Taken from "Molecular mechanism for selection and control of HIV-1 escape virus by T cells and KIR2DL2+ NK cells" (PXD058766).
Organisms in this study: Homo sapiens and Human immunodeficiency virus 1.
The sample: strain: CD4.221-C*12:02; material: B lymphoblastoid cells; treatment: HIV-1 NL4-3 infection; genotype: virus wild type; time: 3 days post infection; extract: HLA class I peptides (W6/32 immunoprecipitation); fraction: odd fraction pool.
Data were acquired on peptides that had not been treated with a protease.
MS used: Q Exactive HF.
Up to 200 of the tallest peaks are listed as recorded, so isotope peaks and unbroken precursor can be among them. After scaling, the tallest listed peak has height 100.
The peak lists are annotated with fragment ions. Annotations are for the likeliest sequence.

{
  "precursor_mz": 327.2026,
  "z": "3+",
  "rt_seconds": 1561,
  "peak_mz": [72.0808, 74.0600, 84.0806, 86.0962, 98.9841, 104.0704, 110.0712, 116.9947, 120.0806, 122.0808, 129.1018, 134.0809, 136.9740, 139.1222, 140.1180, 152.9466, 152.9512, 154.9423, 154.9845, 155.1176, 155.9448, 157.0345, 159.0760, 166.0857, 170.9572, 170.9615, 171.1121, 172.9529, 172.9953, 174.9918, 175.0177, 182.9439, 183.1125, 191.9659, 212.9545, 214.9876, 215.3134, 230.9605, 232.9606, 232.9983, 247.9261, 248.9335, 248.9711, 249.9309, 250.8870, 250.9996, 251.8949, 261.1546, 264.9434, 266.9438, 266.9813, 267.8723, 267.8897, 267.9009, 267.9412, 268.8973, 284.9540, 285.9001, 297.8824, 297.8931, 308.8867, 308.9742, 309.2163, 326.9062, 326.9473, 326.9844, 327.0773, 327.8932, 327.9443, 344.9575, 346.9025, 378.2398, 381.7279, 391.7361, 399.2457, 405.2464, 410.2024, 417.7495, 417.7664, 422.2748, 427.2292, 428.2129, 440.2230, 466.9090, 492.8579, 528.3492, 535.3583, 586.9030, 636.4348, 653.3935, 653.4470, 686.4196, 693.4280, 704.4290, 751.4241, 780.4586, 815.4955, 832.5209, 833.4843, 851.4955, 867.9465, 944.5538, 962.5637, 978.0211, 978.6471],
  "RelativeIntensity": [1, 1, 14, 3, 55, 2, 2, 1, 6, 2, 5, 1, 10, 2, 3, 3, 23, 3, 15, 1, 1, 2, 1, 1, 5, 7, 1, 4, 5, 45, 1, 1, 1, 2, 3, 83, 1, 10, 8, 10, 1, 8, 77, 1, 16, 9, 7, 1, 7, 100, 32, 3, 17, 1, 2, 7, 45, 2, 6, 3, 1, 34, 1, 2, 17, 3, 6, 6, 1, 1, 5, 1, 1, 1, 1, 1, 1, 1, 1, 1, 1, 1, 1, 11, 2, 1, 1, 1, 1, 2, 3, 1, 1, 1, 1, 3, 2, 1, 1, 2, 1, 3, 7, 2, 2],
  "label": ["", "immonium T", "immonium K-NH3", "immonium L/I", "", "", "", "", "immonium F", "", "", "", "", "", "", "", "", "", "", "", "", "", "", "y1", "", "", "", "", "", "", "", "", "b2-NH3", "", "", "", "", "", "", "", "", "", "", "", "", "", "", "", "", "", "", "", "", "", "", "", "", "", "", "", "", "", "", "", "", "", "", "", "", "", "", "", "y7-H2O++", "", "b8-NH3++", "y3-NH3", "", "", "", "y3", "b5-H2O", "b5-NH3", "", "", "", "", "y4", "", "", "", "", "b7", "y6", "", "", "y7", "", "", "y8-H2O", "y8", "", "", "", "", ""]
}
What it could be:
1) KASGTIKKF | high
Mods: none; Molecular formula: C45H78N12O12; Intensity explained: 4%; From protein: Protein mono-ADP-ribosyltransferase PARP6 (PARP6, Q2NL67); Protein positions: 162-170; Protein's organism: Homo sapiens